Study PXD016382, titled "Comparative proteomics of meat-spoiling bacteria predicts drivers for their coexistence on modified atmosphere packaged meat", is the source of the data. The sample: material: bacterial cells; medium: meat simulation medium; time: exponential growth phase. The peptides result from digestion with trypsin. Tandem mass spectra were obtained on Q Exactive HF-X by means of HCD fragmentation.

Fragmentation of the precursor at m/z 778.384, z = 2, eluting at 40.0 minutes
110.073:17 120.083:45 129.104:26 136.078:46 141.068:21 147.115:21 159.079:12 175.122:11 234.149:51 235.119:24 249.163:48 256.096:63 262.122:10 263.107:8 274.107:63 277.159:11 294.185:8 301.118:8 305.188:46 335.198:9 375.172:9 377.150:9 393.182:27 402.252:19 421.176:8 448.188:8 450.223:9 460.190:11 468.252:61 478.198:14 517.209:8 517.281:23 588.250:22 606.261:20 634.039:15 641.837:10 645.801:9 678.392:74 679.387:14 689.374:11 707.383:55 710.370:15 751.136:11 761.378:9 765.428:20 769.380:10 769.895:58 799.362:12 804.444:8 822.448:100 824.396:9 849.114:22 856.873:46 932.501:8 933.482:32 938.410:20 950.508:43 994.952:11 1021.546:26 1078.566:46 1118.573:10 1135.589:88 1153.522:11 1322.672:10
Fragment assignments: immonium F = 120.083 | y1-H2O = 129.104 | immonium Y = 136.078 | b2-H2O = 141.068 | y1 = 147.115 | b2 = 159.079 | y2 = 234.149 | internal IY-CO = 249.163 | b3-H2O = 256.096 | internal FGG = 262.122 | internal DF = 263.107 | b3 = 274.107 | internal IY = 277.159 | y3 = 305.188 | internal DFGG = 377.150 | a4 = 393.182 | b4 = 421.176 | b5-H2O = 460.190 | y4 = 468.252 | b5 = 478.198 | b6-H2O = 517.209 | b7-H2O = 588.250 | b7 = 606.261 | y13^2 = 641.837 | y6 = 678.392 | y7 = 765.428 | precursor-H2O^2 = 769.380 | y8-H2O = 804.444 | y8 = 822.448 | y9-H2O = 932.501 | y9-NH3 = 933.482 | y9 = 950.508 | y10 = 1021.546 | y11 = 1078.566 | y12-NH3 = 1118.573 | y12 = 1135.589
Candidate sequences:
- GTDFGGAQGSPIYASK (prob. 0.99)
Elemental formula: C68H102N18O24
Theoretical neutral mass: 1554.7314 Da
Share of listed intensity explained: 70%
Cleavages seen: 13 of 15
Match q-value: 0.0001
Measured neutral mass: 1554.753 Da
Order taken from the database: G1-T2, P11-I12